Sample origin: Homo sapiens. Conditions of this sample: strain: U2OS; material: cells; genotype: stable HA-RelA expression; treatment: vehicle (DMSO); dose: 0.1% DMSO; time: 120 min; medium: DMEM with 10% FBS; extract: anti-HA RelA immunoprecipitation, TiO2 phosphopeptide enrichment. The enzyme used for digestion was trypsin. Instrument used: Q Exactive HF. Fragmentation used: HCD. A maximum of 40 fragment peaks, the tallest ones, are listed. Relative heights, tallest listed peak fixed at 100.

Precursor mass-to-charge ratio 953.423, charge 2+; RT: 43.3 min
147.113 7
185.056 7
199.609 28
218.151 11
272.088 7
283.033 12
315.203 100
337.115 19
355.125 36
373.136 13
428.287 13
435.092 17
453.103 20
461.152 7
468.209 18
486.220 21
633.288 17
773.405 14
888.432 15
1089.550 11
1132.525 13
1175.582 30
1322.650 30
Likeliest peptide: S(ph)DSTLFSTVDTDEIPAK (prob. 80%); SDS(ph)TLFSTVDTDEIPAK (prob. 15%)
The site of the modification is ambiguous.
Protein match: Sentrin-specific protease 2 (SENP2, Q9HC62) | Residues: 32-48 | Organism: Homo sapiens | Measured neutral mass: 1904.831 Da
Peak identities for the first candidate:
147.113 7 y1
185.056 7 b2-H3PO4
199.609 28 ?
218.151 11 y2
272.088 7 b3-H3PO4
283.033 12 b2
315.203 100 y3
337.115 19 ?
355.125 36 ?
373.136 13 b4-H3PO4
428.287 13 y4
435.092 17 ?
453.103 20 b4-H2O
461.152 7 internal DTDE
468.209 18 ?
486.220 21 b5-H3PO4
633.288 17 b6-H3PO4
773.405 14 y7
888.432 15 y8
1089.550 11 ?
1132.525 13 ?
1175.582 30 y11
1322.650 30 y12